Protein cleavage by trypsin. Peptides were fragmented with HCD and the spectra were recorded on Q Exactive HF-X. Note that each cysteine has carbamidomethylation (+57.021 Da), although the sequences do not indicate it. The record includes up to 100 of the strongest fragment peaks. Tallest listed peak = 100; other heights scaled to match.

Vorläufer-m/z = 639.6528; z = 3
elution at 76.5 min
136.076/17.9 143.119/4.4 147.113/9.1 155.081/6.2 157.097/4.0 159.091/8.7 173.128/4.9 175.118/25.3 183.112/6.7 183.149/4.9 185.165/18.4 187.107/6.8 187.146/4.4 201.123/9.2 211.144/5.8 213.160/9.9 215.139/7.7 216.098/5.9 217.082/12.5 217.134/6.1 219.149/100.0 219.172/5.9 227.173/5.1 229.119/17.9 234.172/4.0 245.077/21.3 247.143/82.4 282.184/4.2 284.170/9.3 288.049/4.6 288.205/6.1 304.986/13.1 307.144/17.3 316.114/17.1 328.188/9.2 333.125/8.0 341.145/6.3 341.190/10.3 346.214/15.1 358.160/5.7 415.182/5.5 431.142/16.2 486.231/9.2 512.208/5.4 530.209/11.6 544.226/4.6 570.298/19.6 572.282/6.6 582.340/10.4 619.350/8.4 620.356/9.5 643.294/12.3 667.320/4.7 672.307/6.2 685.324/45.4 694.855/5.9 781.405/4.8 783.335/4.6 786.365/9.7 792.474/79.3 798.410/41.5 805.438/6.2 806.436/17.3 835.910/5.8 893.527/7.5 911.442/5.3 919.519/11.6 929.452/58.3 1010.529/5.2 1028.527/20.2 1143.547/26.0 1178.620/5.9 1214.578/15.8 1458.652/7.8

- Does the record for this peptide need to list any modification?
  Nope.

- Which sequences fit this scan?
  VFVLDEADVMIDTQGHK 99%

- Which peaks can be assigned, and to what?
  147.11 [y1], 185.17 [internal VL-CO], 201.12 [internal LD-CO], 213.16 [internal VL], 217.08 [internal DT], 219.15 [a2], 229.12 [internal LD], 245.08 [internal DE], 247.14 [b2], 284.17 [y2], 316.11 [internal DEA], 328.19 [internal VLD], 341.19 [y3], 346.21 [b3], 358.16 [internal LDE], 415.18 [internal EADV], 431.14 [internal DEAD], 570.30 [y5], 572.28 [y10^2], 667.32 [y6-H2O], 672.31 [y12^2], 685.32 [y6], 786.37 [y14^2], 798.41 [y7], 835.91 [y15^2], 911.44 [y8-H2O], 929.45 [y8], 1010.53 [y9-H2O], 1028.53 [y9], 1143.55 [y10], 1214.58 [y11], 1458.65 [y13]